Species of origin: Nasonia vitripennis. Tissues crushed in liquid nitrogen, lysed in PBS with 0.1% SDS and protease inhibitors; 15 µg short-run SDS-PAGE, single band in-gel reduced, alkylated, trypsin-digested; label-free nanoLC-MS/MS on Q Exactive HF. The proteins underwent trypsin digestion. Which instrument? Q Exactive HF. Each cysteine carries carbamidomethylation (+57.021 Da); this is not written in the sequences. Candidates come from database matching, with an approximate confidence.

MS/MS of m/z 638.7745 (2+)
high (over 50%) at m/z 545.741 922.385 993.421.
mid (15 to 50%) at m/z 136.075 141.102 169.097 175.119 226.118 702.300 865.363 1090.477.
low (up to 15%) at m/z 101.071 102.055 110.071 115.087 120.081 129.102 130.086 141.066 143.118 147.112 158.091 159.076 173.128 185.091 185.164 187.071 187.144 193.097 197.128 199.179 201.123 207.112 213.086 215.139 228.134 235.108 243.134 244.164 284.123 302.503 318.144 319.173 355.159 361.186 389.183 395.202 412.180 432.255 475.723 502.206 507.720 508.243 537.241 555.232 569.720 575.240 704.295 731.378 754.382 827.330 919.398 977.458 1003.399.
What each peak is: 175.119 y1 +R, 395.202 y3 +GY, 555.232 y4 +C, 702.300 y5 +F, 865.363 y6 +Y, 922.385 y7 +G, 993.421 y8 +A, 1090.477 y9 +P, 545.741 y9++, 187.071 b2 +AD, 284.123 b3 +P, 355.159 b4 +A, 412.180 b5 +G, 575.240 b6 +Y, 158.091 y1-NH3, 704.295 b7-H2O, 159.076 a2, 141.102 internal PA-CO, 169.097 internal PA, 185.091 internal DP-CO, 213.086 internal DP, 226.118 internal PAG, 389.183 internal PAGY, 120.081 imm F, 136.075 imm Y
Peptide call: ADPAGYFCGYR
Confidence: confident
Other contenders: nothing close
Elemental formula: C57H77N15O17S; Calculated monoisotopic mass: 1275.5343 Da; Precursor error: +0.1 ppm; Matched intensity: 76%; From protein: Proteasome subunit alpha type (100118195, A0A7M7G8I1); Position in protein: 154-164; Organism: Nasonia vitripennis; Observed mass: 1275.534 Da; Order taken from the database: A1-D2, G9-Y10